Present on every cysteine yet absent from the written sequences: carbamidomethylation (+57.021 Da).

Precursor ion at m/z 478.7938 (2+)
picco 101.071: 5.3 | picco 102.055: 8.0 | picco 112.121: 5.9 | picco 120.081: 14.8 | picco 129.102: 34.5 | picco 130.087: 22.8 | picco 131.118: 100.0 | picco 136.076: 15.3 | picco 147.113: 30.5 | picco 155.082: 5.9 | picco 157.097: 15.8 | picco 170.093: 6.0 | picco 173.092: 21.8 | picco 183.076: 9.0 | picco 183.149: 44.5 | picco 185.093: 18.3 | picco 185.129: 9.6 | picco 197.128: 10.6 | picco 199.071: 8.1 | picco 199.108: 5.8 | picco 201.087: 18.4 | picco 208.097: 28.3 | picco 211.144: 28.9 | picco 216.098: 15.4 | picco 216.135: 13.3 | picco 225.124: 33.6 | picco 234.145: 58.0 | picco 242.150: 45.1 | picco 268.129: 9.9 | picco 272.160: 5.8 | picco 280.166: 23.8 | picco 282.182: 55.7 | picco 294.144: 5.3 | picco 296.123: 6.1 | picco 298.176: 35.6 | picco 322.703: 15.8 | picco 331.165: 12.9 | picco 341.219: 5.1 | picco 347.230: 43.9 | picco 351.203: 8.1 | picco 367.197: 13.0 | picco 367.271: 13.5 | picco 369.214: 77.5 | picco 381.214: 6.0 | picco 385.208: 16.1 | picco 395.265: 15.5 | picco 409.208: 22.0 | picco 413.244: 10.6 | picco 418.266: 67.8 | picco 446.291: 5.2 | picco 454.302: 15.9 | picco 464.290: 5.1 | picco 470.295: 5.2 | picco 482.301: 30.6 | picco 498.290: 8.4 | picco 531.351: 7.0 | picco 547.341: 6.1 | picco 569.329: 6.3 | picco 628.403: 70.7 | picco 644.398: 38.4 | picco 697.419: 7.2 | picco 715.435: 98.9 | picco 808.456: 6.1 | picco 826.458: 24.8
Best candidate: IQSPIALSK
Confidence in the match: 99%
Modifications: none; Elemental formula: C43H77N11O13; Monoisotopic mass: 955.5702 Da; Explained intensity: 57%; Cleavages seen: 7 of 8; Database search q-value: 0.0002; From protein: ATP-dependent 6-phosphofructokinase (pfk, S6A5C1); Location: 16-24
Ions assigned: immonium Q at 101.071, y1-H2O+ at 129.102, y1-NH3+ at 130.087, y1+ at 147.113, y2-H2O+ at 216.135, b2-NH3+ at 225.124, y2+ at 234.145, b2+ at 242.150, int(ALS) at 272.160, int(SPI-H2O) at 280.166, int(PIA) at 282.182, int(SPI) at 298.176, y3+ at 347.230, int(SPIA) at 369.214, int(PIAL) at 395.265, b4-NH3+ at 409.208, y8-H2O++ at 413.244, y4+ at 418.266, int(PIALS) at 482.301, y5+ at 531.351, y6+ at 628.403, y7-H2O+ at 697.419, y7+ at 715.435

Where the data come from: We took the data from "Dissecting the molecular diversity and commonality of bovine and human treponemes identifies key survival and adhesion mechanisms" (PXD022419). Sample details: organism: Treponema pedis; material: cell pellet. Proteolysis: trypsin. Tandem mass spectra were obtained on Q Exactive.